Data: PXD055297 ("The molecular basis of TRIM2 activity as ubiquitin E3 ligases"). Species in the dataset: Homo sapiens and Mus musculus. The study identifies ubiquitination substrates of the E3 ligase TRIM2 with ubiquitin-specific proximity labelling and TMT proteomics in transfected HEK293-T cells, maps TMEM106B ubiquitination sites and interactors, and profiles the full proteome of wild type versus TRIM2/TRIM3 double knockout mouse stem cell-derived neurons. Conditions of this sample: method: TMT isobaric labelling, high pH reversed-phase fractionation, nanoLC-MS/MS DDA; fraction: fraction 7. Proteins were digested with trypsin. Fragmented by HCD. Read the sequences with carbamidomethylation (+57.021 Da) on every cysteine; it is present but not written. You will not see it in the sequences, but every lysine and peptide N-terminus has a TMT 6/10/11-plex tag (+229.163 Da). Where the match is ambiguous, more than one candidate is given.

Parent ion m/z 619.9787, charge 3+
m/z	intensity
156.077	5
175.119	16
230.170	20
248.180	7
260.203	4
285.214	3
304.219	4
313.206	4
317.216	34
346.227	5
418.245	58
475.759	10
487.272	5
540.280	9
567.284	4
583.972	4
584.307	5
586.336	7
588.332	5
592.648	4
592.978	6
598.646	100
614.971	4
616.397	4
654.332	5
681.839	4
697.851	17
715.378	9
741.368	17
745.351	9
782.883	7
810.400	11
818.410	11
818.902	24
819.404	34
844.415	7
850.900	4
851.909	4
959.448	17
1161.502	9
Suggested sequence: M[Oxidation]SSVEEDSDTKR - 0.99
Modifications: oxidation on M1; Formula: C69[13C]8H130N18[15N]2O30S; Calculated monoisotopic mass: 1856.9192 Da; Explained intensity: 65%; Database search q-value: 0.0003; Taxon: Mus musculus; Neutral mass: 1856.914 Da; Order taken from the database: V4-E5, S8-D9, T10-K11
Ions assigned: [(598.646, "precursor-CH4SO^3"), (418.245, "y(5)^2"), (317.216, "y(3)^2"), (230.170, "whole tag"), (959.448, "b(7)-CH4SO"), (697.851, "y(10)^2"), (741.368, "y(11)^2"), (175.119, "y(1)"), (475.759, "y(6)^2"), (1161.502, "b(9)-CH4SO"), (540.280, "y(7)^2"), (715.378, "b(5)-CH4SO"), (586.336, "b(4)-CH4SO"), (487.272, "b(3)-CH4SO"), (654.332, "y(9)^2"), (616.397, "y(3)-NH3")]